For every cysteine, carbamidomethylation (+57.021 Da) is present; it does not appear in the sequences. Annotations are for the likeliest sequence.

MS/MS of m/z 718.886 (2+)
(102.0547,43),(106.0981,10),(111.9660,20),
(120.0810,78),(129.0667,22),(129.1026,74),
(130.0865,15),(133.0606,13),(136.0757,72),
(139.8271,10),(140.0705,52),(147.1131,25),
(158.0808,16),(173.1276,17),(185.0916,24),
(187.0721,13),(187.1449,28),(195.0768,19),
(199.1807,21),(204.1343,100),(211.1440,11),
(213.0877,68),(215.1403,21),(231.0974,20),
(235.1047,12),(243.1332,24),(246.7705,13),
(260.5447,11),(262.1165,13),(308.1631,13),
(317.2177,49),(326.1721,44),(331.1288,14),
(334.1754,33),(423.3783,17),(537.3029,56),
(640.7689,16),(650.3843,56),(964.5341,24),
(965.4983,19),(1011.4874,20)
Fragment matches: [(147.1131, "y1+ +K"), (204.1343, "y2+ +G"), (317.2177, "y3+ +I"), (537.3029, "y5+ +GY"), (650.3843, "y6+ +L"), (231.0974, "b2+ +ET"), (129.1026, "y1-H2O+"), (130.0865, "y1-NH3+"), (213.0877, "b2-H2O+"), (326.1721, "b3-H2O+"), (102.0547, "a1+"), (187.1449, "internal TL-CO"), (215.1403, "internal TL"), (243.1332, "internal LE"), (334.1754, "internal LGY"), (136.0757, "imm Y")]
Best match: ETLENSILGYIGK
Est. probability: 99%
Chemical formula: C64H105N15O22; Matched intensity: 59%; Bond coverage: 6 of 12; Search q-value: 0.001; Source protein: Ferrous iron transport protein B (feoB, S5ZS37); Protein positions: 812-824; Neutral mass: 1435.757 Da

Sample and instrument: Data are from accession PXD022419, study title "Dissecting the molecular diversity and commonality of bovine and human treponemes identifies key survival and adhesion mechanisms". Experimental condition: organism: Treponema pedis; material: cell pellet. Proteins were subjected to digestion with trypsin. Instrument: Q Exactive.